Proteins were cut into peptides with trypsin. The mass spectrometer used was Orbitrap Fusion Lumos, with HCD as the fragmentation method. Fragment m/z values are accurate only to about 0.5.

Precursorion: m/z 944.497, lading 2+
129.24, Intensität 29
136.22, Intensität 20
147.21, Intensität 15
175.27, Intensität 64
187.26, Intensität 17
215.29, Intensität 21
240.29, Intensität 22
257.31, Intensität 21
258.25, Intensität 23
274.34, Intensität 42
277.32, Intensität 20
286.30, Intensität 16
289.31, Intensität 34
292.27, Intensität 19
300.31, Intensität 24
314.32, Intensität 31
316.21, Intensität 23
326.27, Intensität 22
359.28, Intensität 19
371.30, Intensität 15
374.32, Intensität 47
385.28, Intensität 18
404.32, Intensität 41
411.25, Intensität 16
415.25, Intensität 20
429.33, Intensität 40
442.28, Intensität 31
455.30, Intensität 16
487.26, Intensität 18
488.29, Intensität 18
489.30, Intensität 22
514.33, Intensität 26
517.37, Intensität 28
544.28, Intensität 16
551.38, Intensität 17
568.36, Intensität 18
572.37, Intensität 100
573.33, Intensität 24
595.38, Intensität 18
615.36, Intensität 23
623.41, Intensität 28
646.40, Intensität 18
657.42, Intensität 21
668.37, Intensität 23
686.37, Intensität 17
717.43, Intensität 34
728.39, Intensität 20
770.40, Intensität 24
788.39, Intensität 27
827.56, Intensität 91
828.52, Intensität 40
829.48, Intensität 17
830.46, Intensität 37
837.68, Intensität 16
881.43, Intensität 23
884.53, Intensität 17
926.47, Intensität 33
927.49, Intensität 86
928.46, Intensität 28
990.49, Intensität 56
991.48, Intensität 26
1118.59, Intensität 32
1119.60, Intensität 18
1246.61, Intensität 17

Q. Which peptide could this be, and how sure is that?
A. VDVAEQQKYPLKDAQR (prob. 99%)

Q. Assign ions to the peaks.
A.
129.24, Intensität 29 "?"
136.22, Intensität 20 "immonium Y"
147.21, Intensität 15 "?"
175.27, Intensität 64 "y1"
187.26, Intensität 17 "a2"
215.29, Intensität 21 "b2"
240.29, Intensität 22 "?"
257.31, Intensität 21 "?"
258.25, Intensität 23 "?"
274.34, Intensität 42 "?"
277.32, Intensität 20 "?"
286.30, Intensität 16 "a3 or y2-NH3"
289.31, Intensität 34 "?"
292.27, Intensität 19 "?"
300.31, Intensität 24 "?"
314.32, Intensität 31 "b3"
316.21, Intensität 23 "?"
326.27, Intensität 22 "?"
359.28, Intensität 19 "?"
371.30, Intensität 15 "?"
374.32, Intensität 47 "y3"
385.28, Intensität 18 "b4"
404.32, Intensität 41 "?"
411.25, Intensität 16 "?"
415.25, Intensität 20 "?"
429.33, Intensität 40 "?"
442.28, Intensität 31 "?"
455.30, Intensität 16 "?"
487.26, Intensität 18 "?"
488.29, Intensität 18 "?"
489.30, Intensität 22 "y4"
514.33, Intensität 26 "b5"
517.37, Intensität 28 "?"
544.28, Intensität 16 "?"
551.38, Intensität 17 "?"
568.36, Intensität 18 "?"
572.37, Intensität 100 "?"
573.33, Intensität 24 "?"
595.38, Intensität 18 "?"
615.36, Intensität 23 "?"
623.41, Intensität 28 "?"
646.40, Intensität 18 "?"
657.42, Intensität 21 "?"
668.37, Intensität 23 "?"
686.37, Intensität 17 "?"
717.43, Intensität 34 "?"
728.39, Intensität 20 "?"
770.40, Intensität 24 "b7"
788.39, Intensität 27 "?"
827.56, Intensität 91 "y7"
828.52, Intensität 40 "y7 M+1"
829.48, Intensität 17 "?"
830.46, Intensität 37 "?"
837.68, Intensität 16 "y14++"
881.43, Intensität 23 "b8-NH3"
884.53, Intensität 17 "?"
926.47, Intensität 33 "?"
927.49, Intensität 86 "?"
928.46, Intensität 28 "?"
990.49, Intensität 56 "y8"
991.48, Intensität 26 "y8 M+1"
1118.59, Intensität 32 "y9"
1119.60, Intensität 18 "y9 M+1"
1246.61, Intensität 17 "y10"

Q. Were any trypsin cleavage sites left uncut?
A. 2: after K8 and K12.

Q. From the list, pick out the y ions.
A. y1, y3, y4, y7, y8, y9, y10 and y14.